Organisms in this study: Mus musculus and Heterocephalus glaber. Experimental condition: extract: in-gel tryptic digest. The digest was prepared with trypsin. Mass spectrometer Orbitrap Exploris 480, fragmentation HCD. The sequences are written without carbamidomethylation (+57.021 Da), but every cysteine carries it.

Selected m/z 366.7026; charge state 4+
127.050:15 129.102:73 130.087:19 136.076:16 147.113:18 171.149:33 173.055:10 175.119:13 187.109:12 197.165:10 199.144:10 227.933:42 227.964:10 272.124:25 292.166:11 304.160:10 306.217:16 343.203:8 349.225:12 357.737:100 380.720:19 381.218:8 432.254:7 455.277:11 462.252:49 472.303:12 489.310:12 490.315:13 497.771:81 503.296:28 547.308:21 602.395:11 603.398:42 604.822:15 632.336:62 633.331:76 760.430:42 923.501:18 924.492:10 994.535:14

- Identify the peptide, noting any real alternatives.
  VVGDVAYKEAKER (firm)

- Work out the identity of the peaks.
  y8(2+) 497.77 | y11(2+) 633.33 | y5 632.34 | y7(2+) 462.25 | y6 760.43 | a2 171.15 | y4 503.30 | internal VGD 272.12 | y9(2+) 547.31 | y6(2+) 380.72 | y7 923.50 | Imm-Y 136.08 | y10(2+) 604.82 | y8 994.54 | y1 175.12 | internal YK 292.17 | y2 304.16 | internal GD 173.06 | b2 199.14 | y3 432.25

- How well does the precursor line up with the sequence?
  Referenced to the computed m/z of 366.7018, the error is +2.3 ppm.

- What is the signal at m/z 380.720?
  Identity of m/z 380.720: y6(2+) - the last 6 residues (KEAKER), charge 2+.

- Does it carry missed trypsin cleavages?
  2 skipped, after K8 and K11.